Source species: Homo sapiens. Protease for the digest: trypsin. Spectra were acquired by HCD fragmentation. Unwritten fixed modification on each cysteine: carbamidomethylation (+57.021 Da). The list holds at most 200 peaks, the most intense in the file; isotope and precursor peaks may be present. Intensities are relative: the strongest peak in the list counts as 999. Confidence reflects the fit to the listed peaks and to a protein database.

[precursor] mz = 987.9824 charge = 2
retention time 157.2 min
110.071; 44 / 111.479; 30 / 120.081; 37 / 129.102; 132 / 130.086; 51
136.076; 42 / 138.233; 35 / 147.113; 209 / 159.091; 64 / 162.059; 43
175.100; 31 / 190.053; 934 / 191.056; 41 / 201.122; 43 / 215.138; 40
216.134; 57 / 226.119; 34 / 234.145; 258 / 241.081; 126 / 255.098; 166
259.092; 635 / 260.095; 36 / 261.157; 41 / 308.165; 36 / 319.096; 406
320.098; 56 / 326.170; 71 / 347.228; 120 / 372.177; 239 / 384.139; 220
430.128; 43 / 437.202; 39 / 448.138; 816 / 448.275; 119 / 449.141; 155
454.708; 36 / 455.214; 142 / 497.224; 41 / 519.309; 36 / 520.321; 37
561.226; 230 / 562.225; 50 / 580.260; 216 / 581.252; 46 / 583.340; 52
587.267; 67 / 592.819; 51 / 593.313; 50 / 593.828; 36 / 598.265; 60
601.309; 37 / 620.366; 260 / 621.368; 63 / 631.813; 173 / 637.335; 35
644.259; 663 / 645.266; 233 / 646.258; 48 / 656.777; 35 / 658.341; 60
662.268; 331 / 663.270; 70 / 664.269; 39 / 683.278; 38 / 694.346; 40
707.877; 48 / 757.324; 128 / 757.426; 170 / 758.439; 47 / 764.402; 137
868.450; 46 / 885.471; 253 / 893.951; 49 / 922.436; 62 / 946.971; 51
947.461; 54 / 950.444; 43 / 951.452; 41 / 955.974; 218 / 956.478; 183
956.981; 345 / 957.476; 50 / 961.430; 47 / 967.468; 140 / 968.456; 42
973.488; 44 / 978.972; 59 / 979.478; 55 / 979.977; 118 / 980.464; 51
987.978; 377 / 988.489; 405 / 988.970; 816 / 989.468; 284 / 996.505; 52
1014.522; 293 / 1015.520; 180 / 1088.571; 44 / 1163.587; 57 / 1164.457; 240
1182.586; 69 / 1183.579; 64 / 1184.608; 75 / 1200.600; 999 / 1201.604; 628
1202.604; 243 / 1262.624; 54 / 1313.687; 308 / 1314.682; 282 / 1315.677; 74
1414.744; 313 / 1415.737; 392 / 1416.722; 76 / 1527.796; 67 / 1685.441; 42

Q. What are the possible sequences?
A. [+42.0106]-M[+15.9949]EELTIWEQHTATLSK
Reliability: firm, 99%
Other contenders: -

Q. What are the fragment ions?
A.
| m/z | ion |
|---|---|
| 110.071 | imm. H |
| 129.102 | y1-H2O |
| 130.086 | y1-NH3 |
| 147.113 | y1 |
| 159.091 | imm. W |
| 162.059 | a1 |
| 190.053 | b1 |
| 191.056 | b1 isotope |
| 201.122 | internal LS |
| 215.138 | internal LT |
| 216.134 | y2-H2O |
| 234.145 | y2 |
| 241.081 | internal EE-H2O |
| 255.098 | b2-CH4SO |
| 259.092 | internal EE |
| 260.095 | internal EE isotope |
| 319.096 | b2 |
| 320.098 | b2 isotope |
| 347.228 | y3 |
| 372.177 | internal EEL |
| 384.139 | b3-CH4SO |
| 430.128 | b3-H2O |
| 448.138 | b3 |
| 448.275 | y4 |
| 449.141 | b3 isotope |
| 497.224 | b4-CH4SO |
| 519.309 | y5 |
| 561.226 | b4 |
| 562.225 | b4 isotope |
| 620.366 | y6 |
| 621.368 | y6 isotope |
| 644.259 | b5-H2O |
| 645.266 | b5-H2O isotope |
| 662.268 | b5 |
| 663.270 | b5 isotope |
| 664.269 | b5 2nd isotope |
| 707.877 | y12 2+ |
| 757.426 | y7 |
| 764.402 | y13 2+ |
| 868.450 | y8-NH3 |
| 885.471 | y8 |
| 955.974 | prec-CH4SO 2+ |
| 956.478 | prec-CH4SO 2+ isotope |
| 956.981 | prec-CH4SO 2+ 2nd isotope |
| 957.476 | prec-CH4SO 2+ 3rd isotope |
| 961.430 | b7 |
| 978.972 | prec-H2O 2+ |
| 979.478 | prec-H2O 2+ isotope |
| 979.977 | prec-H2O 2+ 2nd isotope |
| 987.978 | prec 2+ |
| 996.505 | y9-H2O |
| 1014.522 | y9 |
| 1015.520 | y9 isotope |
| 1182.586 | y10-H2O |
| 1183.579 | y10-H2O isotope |
| 1200.600 | y10 |
| 1201.604 | y10 isotope |
| 1202.604 | y10 2nd isotope |
| 1313.687 | y11 |
| 1314.682 | y11 isotope |
| 1315.677 | y11 2nd isotope |
| 1414.744 | y12 |
| 1415.737 | y12 isotope |
| 1527.796 | y13 |